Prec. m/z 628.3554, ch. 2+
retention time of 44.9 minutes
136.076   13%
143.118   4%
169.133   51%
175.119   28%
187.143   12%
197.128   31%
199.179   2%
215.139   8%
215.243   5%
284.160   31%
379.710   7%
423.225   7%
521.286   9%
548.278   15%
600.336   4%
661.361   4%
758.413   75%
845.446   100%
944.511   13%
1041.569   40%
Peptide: LTPVSPIGTTNR - secure
Mods: none
Formula: C54H94N16O18
Precursor error: +2.4 ppm
Matched intensity: 83%
Backbone bonds with an ion: 7 of 11
Specificity: one end was not made by the enzyme
Ions assigned:
136.076   13% (?)
143.118   4% (?)
169.133   51% (?)
175.119   28% (y1)
187.143   12% (a2)
197.128   31% (b2-18)
199.179   2% (?)
215.139   8% (b2)
215.243   5% (?)
284.160   31% (PVS internal)
379.710   7% (y7^2)
423.225   7% (y8^2)
521.286   9% (y10^2)
548.278   15% (y5)
600.336   4% (?)
661.361   4% (y6)
758.413   75% (y7)
845.446   100% (y8)
944.511   13% (y9)
1041.569   40% (y10)

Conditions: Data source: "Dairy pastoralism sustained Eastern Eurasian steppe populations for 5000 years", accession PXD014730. The sample: organism: Homo sapiens (ancient); material: dental calculus; extract: demineralized, SP3 protein extraction. Cleavage enzyme: trypsin. The experiment used Q Exactive as its mass spectrometer.